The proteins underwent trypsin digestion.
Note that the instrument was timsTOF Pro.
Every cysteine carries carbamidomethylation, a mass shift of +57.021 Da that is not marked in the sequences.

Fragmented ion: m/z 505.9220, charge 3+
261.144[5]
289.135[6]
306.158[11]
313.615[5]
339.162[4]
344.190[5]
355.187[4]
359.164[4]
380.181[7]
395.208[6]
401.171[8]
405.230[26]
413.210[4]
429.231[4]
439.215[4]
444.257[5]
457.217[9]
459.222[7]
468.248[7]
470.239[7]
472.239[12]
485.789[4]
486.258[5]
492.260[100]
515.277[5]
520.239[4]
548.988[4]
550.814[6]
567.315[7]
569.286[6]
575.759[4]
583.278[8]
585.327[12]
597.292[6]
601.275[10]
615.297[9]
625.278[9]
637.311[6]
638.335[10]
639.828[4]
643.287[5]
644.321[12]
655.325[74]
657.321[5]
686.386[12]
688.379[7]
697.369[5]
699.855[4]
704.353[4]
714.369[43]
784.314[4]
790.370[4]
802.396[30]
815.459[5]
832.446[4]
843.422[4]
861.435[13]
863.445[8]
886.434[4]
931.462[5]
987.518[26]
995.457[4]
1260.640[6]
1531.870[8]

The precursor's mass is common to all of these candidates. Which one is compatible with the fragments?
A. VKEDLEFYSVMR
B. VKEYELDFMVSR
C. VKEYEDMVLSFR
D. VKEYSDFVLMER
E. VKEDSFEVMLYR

The answer is A, VKEDLEFYSVMR.

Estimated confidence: near certain
Fragment annotation: 289.135 -> y2-NH3; 306.158 -> y2; 405.230 -> y3; 457.217 -> y7-H2O 2+; 472.239 -> b4; 486.258 -> KEDL internal; 492.260 -> y4; 567.315 -> b5-H2O; 585.327 -> b5; 597.292 -> b10-NH3 2+; 637.311 -> y5-H2O; 655.325 -> y5; 714.369 -> b6; 802.396 -> y6; 843.422 -> b7-H2O; 861.435 -> b7